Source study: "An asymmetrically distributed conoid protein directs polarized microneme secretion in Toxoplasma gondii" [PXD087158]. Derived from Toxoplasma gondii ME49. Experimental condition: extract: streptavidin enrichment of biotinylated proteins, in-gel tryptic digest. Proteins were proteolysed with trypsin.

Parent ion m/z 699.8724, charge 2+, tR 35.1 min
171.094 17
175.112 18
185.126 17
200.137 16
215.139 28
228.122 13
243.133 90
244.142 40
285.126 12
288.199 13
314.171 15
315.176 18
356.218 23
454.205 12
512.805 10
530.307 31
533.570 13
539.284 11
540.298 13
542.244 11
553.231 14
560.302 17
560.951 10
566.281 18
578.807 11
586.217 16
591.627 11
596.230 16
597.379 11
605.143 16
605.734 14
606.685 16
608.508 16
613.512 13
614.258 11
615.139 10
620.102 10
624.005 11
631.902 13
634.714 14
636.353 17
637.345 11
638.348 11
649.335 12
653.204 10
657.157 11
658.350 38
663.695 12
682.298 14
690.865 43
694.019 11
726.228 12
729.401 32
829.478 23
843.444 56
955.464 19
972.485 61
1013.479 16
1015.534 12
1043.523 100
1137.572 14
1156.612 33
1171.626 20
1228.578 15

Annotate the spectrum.
  215.139 a2
  243.133 b2
  288.199 y2
  314.171 int EIA
  356.218 b3
  530.307 y4
  578.807 y10(2+)
  690.865 prec-H2O(2+)
  729.401 y6
  843.444 y7
  955.464 y8-NH3
  972.485 y8
  1043.523 y9
  1156.612 y10

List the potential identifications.
LEIAENAQNQLR
Reliability: 0.99
Lower-ranked matches: -

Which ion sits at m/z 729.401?
Ion y6 is the peak at m/z 729.401: the last 6 residues (AQNQLR), charge 1+.